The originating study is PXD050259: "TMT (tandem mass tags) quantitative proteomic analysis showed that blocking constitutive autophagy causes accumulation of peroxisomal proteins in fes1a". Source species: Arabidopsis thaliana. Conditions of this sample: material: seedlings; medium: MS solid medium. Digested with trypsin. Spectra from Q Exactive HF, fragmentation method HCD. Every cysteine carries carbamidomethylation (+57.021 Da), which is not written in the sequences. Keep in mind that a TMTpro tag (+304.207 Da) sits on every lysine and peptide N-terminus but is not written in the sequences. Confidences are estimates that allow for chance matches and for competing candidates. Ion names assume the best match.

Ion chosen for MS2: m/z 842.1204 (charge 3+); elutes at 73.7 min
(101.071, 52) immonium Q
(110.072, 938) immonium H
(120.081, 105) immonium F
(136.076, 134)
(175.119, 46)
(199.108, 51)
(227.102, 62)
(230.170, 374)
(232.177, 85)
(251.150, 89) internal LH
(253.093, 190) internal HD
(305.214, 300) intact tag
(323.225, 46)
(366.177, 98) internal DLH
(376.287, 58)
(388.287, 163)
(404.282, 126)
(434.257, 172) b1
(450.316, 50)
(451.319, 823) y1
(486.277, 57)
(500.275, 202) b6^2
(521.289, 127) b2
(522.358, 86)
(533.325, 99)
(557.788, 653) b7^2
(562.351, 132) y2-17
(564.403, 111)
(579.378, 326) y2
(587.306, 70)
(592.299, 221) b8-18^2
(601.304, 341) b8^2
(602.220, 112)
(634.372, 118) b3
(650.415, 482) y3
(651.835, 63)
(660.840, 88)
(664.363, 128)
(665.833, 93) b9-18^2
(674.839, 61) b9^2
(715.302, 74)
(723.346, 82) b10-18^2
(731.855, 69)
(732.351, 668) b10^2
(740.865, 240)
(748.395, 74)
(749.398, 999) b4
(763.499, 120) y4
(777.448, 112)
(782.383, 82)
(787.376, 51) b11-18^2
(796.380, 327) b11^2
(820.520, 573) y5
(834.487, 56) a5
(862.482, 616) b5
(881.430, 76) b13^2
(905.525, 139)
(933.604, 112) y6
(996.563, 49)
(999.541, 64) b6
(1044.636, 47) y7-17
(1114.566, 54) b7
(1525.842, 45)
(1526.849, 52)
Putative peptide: ESIDLHDSFDQIGLAQK [0.99]
Modified residues: only the fixed ones
Calculated monoisotopic mass: 2523.3466 Da
Intensity explained: 76%
Cleavages seen: 16 of 16
Residues the ladder does not order: none